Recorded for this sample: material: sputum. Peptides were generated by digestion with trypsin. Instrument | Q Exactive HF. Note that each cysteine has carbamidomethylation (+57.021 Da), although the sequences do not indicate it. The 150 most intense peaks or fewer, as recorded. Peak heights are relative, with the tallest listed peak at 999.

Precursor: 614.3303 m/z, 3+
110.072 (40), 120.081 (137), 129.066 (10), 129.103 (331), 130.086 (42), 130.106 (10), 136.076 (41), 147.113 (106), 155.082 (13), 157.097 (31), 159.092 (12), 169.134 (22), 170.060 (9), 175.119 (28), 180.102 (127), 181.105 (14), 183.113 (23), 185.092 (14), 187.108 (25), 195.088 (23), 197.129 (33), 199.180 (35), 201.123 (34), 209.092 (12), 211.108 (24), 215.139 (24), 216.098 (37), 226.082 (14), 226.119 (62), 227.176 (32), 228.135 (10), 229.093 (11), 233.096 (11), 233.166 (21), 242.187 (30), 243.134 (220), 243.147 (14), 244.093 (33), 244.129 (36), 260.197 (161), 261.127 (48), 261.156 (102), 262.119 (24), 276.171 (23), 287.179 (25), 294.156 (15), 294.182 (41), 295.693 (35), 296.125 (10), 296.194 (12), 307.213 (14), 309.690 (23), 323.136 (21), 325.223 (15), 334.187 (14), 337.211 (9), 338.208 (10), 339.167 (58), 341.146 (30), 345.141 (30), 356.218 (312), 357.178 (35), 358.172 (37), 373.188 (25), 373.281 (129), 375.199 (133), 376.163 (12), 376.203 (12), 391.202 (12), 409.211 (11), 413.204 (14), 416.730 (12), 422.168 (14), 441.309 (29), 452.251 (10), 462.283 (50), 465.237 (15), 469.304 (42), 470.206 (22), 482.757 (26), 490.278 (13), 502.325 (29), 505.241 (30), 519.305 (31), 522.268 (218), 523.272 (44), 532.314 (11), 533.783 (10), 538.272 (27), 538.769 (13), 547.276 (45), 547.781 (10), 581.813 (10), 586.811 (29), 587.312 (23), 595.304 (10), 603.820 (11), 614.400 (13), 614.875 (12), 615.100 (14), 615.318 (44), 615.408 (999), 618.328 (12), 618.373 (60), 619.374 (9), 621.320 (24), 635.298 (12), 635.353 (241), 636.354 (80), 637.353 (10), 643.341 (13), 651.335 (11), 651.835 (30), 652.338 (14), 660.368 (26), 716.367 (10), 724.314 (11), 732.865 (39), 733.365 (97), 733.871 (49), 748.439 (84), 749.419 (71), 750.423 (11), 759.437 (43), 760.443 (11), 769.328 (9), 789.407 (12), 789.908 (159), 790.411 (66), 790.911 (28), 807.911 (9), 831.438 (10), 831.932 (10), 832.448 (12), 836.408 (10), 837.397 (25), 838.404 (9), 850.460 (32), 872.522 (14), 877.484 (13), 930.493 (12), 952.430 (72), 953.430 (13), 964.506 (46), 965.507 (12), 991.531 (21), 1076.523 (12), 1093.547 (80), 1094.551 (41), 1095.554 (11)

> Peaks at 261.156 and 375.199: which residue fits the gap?
Gap: 114.043 | Match: asparagine (N) | Residue mass: 114.043

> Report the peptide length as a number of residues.
It has 16 residues.

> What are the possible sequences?
KPVHGVMTNEIIFNNK (near certain)

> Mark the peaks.
immonium H = 110.072, immonium F = 120.081, y1-H2O+ = 129.103, y1-NH3+ = 130.086, y1-H2O+ isotope = 130.106, y1+ = 147.113, y2-H2O+ = 243.147, y2-NH3+ = 244.129, y2+ = 261.156, VHG internal = 294.156, b3-H2O+ = 307.213, b6++ = 309.690, b3+ = 325.223, PVH internal = 334.187, EII-H2O internal = 338.208, NEI-H2O internal = 339.167, TNE internal = 345.141, EII internal = 356.218, NEI internal = 357.178, y3-NH3+ = 358.172, y3+ = 375.199, FNN internal = 376.163, y3+ isotope = 376.203, b8-H2O++ = 416.730, b4+ = 462.283, b9++ = 482.757, PVHGV internal = 490.278, y4-NH3+ = 505.241, b5+ = 519.305, y4+ = 522.268, y4+ isotope = 523.272, b10-H2O++ = 538.272, b10-H2O++ isotope = 538.769, b10++ = 547.276, b10++ isotope = 547.781, b11-NH3++ = 595.304, b11++ = 603.820, y5-NH3+ = 618.328, b6+ = 618.373, b6+ isotope = 619.374, PVHGVM internal = 621.320, y5+ = 635.353, y5+ isotope = 636.354, y5+ 2nd isotope = 637.353, b12++ = 660.368, y6+ = 748.439, b7+ = 749.419, b7+ isotope = 750.423, b8-H2O+ = 832.448, b8+ = 850.460, y7+ = 877.484, b9+ = 964.506, b9+ isotope = 965.507, y8+ = 991.531, b10-NH3+ = 1076.523, b10+ = 1093.547, b10+ isotope = 1094.551, b10+ 2nd isotope = 1095.554

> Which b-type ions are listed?
b3, b4, b5, b6, b7, b8, b9, b10, b11 and b12.